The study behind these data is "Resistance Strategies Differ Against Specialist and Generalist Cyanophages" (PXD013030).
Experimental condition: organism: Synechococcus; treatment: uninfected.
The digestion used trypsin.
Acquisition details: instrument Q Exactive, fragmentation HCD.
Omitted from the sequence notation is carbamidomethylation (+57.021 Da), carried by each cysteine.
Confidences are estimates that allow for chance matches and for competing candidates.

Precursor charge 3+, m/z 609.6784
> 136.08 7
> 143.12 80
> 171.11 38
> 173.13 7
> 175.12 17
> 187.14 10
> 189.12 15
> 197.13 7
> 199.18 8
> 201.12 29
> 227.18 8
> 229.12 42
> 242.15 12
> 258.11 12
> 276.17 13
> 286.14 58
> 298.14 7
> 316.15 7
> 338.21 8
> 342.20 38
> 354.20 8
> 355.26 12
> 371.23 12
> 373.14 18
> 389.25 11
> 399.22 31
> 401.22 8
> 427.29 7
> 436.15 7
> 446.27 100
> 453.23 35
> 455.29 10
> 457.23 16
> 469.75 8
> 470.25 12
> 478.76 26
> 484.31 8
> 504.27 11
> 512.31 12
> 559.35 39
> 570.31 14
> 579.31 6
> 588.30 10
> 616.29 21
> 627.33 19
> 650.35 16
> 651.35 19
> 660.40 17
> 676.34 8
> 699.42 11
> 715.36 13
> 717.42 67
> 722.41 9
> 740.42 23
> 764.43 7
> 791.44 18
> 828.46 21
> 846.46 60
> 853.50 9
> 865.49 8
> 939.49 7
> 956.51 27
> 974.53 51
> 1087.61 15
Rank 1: GLDLLDLIQEGTLGLTR (confidence 99%)
PTMs: none
Elemental formula: C80H139N21O27
Precursor error: -0.9 ppm
Cleavages seen: 15 of 16
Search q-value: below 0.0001
Precursor neutral mass: 1826.013 Da
Residues whose order the peaks leave open: G1-L2
Peak assignments:
> 136.08 7 [unassigned]
> 143.12 80 [a2]
> 171.11 38 [b2]
> 173.13 7 [unassigned]
> 175.12 17 [y1]
> 187.14 10 [unassigned]
> 189.12 15 [unassigned]
> 197.13 7 [unassigned]
> 199.18 8 [internal-LL-CO]
> 201.12 29 [internal-LD-CO]
> 227.18 8 [internal-LL]
> 229.12 42 [internal-LD]
> 242.15 12 [internal-IQ]
> 258.11 12 [internal-QE]
> 276.17 13 [y2]
> 286.14 58 [b3]
> 298.14 7 [unassigned]
> 316.15 7 [unassigned]
> 338.21 8 [unassigned]
> 342.20 38 [internal-LDL]
> 354.20 8 [unassigned]
> 355.26 12 [unassigned]
> 371.23 12 [a4]
> 373.14 18 [unassigned]
> 389.25 11 [y3]
> 399.22 31 [b4]
> 401.22 8 [unassigned]
> 427.29 7 [unassigned]
> 436.15 7 [unassigned]
> 446.27 100 [y4]
> 453.23 35 [unassigned]
> 455.29 10 [internal-LDLL]
> 457.23 16 [internal-DLLD]
> 469.75 8 [unassigned]
> 470.25 12 [unassigned]
> 478.76 26 [y9-H2O++]
> 484.31 8 [a5]
> 504.27 11 [unassigned]
> 512.31 12 [b5]
> 559.35 39 [y5]
> 570.31 14 [unassigned]
> 579.31 6 [unassigned]
> 588.30 10 [unassigned]
> 616.29 21 [unassigned]
> 627.33 19 [b6]
> 650.35 16 [unassigned]
> 651.35 19 [unassigned]
> 660.40 17 [y6]
> 676.34 8 [unassigned]
> 699.42 11 [y7-H2O]
> 715.36 13 [unassigned]
> 717.42 67 [y7]
> 722.41 9 [b7-H2O]
> 740.42 23 [b7]
> 764.43 7 [unassigned]
> 791.44 18 [unassigned]
> 828.46 21 [y8-H2O]
> 846.46 60 [y8]
> 853.50 9 [b8]
> 865.49 8 [unassigned]
> 939.49 7 [unassigned]
> 956.51 27 [y9-H2O]
> 974.53 51 [y9]
> 1087.61 15 [y10]